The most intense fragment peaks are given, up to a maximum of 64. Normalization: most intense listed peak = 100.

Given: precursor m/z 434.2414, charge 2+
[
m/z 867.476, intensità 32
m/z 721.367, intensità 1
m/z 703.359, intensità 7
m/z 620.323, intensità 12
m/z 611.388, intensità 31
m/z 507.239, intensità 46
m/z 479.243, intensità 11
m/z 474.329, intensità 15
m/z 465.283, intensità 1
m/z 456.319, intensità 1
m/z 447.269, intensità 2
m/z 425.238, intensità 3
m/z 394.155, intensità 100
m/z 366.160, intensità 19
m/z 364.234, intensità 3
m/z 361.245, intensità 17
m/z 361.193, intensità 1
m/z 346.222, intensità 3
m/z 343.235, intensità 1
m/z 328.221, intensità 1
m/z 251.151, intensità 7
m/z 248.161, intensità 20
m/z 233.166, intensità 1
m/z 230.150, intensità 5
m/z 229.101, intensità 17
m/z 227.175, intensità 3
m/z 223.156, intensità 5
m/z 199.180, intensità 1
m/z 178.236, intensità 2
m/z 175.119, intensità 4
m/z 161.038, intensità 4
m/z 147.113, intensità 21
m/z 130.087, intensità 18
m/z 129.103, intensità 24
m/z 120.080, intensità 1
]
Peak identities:
mz,ion
147.11,y1+ +K
248.16,y2+ +T
361.25,y3+ +L
474.33,y4+ +I
611.39,y5+ +H
394.16,b3+ +C[+39.9949]IH
507.24,b4+ +I
620.32,b5+ +L
721.37,b6+ +T
361.19,b6++
129.10,y1-H2O+
130.09,y1-NH3+
230.15,y2-H2O+
343.24,y3-H2O+
456.32,y4-H2O+
703.36,b6-H2O+
229.10,a2+
366.16,a3+
479.24,a4+
425.24,p-H2O++
867.48,p+
199.18,internal-IL-CO
223.16,internal-IH-CO
227.18,internal-IL
251.15,internal-IH
328.22,internal-ILT
364.23,internal-IHI
465.28,internal-HILT
Call: C[+39.9949]IHILTK (75%)
Measured neutral mass: 866.468 Da

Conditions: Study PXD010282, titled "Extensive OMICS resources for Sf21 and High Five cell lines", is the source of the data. Species listed for the study: Spodoptera frugiperda and Trichoplusia ni. Experimental condition: strain: High Five; material: cells; extract: tryptic peptides, high pH reversed-phase prefractionated; method: MaxQuant Andromeda peak list, HCD FTMS. Digestion of the proteins employed trypsin. Fragment peaks have been charge-reduced to 1+ wherever their charge could be determined.